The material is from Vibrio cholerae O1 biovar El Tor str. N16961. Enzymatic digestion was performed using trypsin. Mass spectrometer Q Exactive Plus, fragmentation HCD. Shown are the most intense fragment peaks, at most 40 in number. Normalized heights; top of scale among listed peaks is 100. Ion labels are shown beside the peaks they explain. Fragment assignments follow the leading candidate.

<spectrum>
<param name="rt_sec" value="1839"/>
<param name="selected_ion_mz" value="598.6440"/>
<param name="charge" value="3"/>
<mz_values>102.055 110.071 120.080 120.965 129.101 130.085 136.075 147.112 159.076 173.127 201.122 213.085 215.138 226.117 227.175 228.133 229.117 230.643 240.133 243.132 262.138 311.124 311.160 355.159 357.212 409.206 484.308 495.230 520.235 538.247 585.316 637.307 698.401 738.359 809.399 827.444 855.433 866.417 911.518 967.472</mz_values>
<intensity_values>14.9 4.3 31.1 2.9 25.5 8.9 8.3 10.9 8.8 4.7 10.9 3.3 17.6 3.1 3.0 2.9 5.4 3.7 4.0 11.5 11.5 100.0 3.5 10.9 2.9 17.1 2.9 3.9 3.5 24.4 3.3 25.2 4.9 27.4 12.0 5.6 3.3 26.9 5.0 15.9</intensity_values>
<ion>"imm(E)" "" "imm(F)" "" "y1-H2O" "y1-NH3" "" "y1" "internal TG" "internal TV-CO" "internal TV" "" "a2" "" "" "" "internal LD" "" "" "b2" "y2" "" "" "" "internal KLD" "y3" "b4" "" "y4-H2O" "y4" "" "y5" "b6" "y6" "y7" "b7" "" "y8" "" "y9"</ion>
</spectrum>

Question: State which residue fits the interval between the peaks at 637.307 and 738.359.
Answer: The two peaks differ by 101.052; this matches threonine (T), residue mass 101.048.

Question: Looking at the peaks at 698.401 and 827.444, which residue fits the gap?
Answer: They sit 129.043 apart, and that matches glutamate (E) (residue mass 129.043).

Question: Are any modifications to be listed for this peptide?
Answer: No.

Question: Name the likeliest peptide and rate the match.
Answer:
1. LEKLDVETGATVEFDK | 0.99

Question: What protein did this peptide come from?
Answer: Large ribosomal subunit protein bL21 (rplU, Q9KUT0), residues 22 to 37.

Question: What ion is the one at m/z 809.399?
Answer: mz=809.399; ion=y7; description=the last 7 residues (ATVEFDK), charge 1+